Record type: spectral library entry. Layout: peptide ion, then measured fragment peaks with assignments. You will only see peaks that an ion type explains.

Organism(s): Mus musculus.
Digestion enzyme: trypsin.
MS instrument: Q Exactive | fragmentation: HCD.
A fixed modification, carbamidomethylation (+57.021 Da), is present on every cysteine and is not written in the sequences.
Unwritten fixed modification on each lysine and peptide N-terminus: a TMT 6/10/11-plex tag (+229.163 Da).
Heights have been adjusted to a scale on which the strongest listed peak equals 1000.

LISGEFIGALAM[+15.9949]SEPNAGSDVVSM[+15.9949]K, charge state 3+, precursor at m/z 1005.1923
> 120.080; 313 [imm. F]
> 212.101; 414 [int(PN)]
> 217.062; 127 [int(M[+15.9949]S-H2O)]
> 219.078; 139 [int(AM[+15.9949])]
> 235.073; 125 [int(M[+15.9949]S)]
> 283.140; 228 [int(PNA)]
> 343.254; 208 [b1]
> 376.276; 515 [y1]
> 456.339; 278 [b2]
> 459.313; 186 [y2-CH4SO]
> 523.311; 101 [y2]
> 542.222; 98 [int(PNAGSD)]
> 543.371; 94 [b3]
> 546.345; 642 [y3-CH4SO]
> 610.344; 413 [y3]
> 645.414; 378 [y4-CH4SO]
> 709.411; 202 [y4]
> 729.435; 591 [b5]
> 744.482; 141 [y5-CH4SO]
> 858.494; 111 [b6-H2O]
> 859.506; 132 [y6-CH4SO]
> 876.504; 1000 [b6]
> 989.588; 224 [b7]
> 1003.563; 132 [y8-CH4SO]
> 1046.610; 224 [b8]
> 1117.647; 331 [b9]
> 1285.698; 117 [y11-CH4SO]
Confidence: confident

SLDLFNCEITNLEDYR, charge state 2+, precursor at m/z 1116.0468
> 112.087; 54 [imm. R-NH3]
> 120.081; 113 [imm. F]
> 136.076; 243 [imm. Y]
> 158.093; 145 [y1-NH3]
> 175.119; 425 [y1]
> 230.170; 665 [intact tag]
> 289.207; 125 [a1]
> 317.202; 361 [b1]
> 321.156; 106 [y2-NH3]
> 338.182; 1000 [y2]
> 402.293; 84 [a2]
> 430.287; 114 [b2]
> 453.211; 52 [y3]
> 545.314; 995 [b3]
> 658.399; 210 [b4]
> 805.469; 109 [b5]
> 919.510; 74 [b6]
> 1023.512; 63 [y8]
> 1208.582; 51 [b8]
> 1686.773; 27 [y13]
Confidence: confident